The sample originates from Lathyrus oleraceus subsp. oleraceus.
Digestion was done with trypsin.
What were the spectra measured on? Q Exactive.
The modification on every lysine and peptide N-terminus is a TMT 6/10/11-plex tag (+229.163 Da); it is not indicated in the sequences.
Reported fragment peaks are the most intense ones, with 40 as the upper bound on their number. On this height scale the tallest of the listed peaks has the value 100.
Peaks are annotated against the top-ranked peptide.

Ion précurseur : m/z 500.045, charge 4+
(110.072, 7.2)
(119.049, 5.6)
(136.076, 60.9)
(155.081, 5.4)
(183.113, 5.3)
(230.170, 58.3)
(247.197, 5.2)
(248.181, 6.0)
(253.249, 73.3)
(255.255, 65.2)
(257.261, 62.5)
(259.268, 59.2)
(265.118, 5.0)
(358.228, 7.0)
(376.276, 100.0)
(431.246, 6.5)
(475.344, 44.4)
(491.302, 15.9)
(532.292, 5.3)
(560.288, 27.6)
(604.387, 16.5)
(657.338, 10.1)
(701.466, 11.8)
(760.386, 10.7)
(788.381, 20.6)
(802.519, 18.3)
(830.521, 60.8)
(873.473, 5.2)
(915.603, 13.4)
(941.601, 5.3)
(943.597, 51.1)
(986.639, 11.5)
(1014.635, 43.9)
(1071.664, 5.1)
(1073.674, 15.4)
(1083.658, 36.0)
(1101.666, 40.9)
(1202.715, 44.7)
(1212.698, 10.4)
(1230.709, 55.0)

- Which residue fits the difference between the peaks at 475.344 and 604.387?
  Taking the difference yields 129.043, in agreement with glutamate (E), residue mass 129.043.

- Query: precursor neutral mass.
  1996.151 Da; that is (m/z − 1.00728) times 4.

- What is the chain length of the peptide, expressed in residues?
  Residues: 11.

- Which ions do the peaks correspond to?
  376.276 y1, 475.344 y2, 604.387 y3, 701.466 b2, 830.521 b3, 943.597 b4, 1014.635 b5, 1101.666 b6, 1230.709 b7, 1083.658 b6-H2O, 1212.698 b7-H2O, 802.519 a3, 915.603 a4, 986.639 a5, 1073.674 a6, 1202.715 a7, 136.076 imm. Y, 230.170 tag ion

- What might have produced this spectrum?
  NKELASEYEVK (secure, 99%)

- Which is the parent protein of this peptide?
  Protein disulfide-isomerase (KIW84_052612, A0A9D4WP68, Pisum sativum), residues 96 to 106.

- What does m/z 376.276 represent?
  That peak, m/z 376.276, is y1: the last residue (K), charge 1+.

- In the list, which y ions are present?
  y1, y2 and y3.

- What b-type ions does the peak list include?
  b2, b3, b4, b5, b6 and b7.